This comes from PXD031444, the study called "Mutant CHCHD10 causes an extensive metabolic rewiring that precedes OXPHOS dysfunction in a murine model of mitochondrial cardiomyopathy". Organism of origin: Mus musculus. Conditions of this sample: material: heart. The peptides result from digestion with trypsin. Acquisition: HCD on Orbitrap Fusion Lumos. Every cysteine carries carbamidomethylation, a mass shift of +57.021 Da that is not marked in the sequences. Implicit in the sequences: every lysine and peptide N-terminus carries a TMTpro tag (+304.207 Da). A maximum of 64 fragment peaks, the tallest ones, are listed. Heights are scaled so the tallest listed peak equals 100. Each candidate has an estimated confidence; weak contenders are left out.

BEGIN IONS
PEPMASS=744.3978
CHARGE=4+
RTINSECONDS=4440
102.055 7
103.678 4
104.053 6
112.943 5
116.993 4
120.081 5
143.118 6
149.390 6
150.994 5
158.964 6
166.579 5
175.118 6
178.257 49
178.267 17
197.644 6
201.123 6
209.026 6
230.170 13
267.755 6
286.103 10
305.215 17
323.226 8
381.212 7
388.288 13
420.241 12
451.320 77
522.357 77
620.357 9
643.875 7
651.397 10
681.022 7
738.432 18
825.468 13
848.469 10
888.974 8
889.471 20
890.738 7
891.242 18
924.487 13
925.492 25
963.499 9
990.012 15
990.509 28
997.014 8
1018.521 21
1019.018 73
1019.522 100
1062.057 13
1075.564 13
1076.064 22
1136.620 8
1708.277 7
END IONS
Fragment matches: 451.32 = y1 | 522.36 = y2 | 651.40 = y3 | 738.43 = y4 | 825.47 = y5 | 420.24 = b1 | 620.36 = b3 | 848.47 = b5 | 963.50 = b6 | 888.97 = b13^2 | 924.49 = b14^2 | 990.01 = b15^2 | 1018.52 = b16^2 | 102.06 = imm. E | 104.05 = imm. M | 305.22 = intact tag | 889.47 = b13^2 iso1 | 990.51 = b15^2 iso1 | 1019.02 = b16^2 iso1 | 1019.52 = b16^2 iso2
Assignment: DLSIDDTSQIRVEAMGISSEAK as its M+1 isotope 0.90
Modified residues: only the fixed ones
Share of listed intensity explained: 62%
Organism: Mus musculus
Neutral mass: 2973.562 Da (M+1 peak)